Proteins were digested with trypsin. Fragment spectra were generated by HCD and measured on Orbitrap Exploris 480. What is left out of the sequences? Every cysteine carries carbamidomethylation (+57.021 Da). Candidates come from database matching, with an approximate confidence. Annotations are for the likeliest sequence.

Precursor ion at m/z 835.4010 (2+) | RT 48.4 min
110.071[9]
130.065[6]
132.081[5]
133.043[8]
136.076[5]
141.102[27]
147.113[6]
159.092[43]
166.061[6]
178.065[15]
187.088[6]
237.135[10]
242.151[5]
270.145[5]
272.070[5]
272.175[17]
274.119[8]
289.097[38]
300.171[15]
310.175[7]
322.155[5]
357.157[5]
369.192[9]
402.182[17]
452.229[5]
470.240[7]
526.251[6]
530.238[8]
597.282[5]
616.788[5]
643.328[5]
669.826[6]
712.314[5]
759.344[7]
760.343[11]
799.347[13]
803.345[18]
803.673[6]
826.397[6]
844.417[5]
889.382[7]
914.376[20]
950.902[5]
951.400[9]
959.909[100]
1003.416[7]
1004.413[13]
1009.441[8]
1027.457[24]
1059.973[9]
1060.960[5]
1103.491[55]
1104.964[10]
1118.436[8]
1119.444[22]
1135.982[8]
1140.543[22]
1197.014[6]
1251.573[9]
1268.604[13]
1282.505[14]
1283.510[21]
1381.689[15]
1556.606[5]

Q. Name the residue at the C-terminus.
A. It is lysine (K).

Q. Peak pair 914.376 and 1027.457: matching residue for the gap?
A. With a residue mass of 113.084, leucine or isoleucine (L/I) matches the gap of 113.081.

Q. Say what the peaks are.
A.
y1 +K 147.11
y2 +Y 310.18
y4 +SE 526.25
y6 +GE 712.31
y7 +S 799.35
y8 +D 914.38
y9 +L 1027.46
y10 +L 1140.54
y11 +Q 1268.60
y12 +L 1381.69
b2 +CQ 289.10
b3 +L 402.18
b4 +Q 530.24
b5 +L 643.33
y9-H2O 1009.44
y11-NH3 1251.57
b2-NH3 272.07
a1 133.04
immonium Y 136.08

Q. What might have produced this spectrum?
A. CQLQLLDSGESEYK
Assignment confidence: 90%

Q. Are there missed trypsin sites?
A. Missed sites: 0.

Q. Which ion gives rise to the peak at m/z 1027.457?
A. That's y9 at m/z 1027.457, in other words the last 9 residues (LDSGESEYK), charge 1+.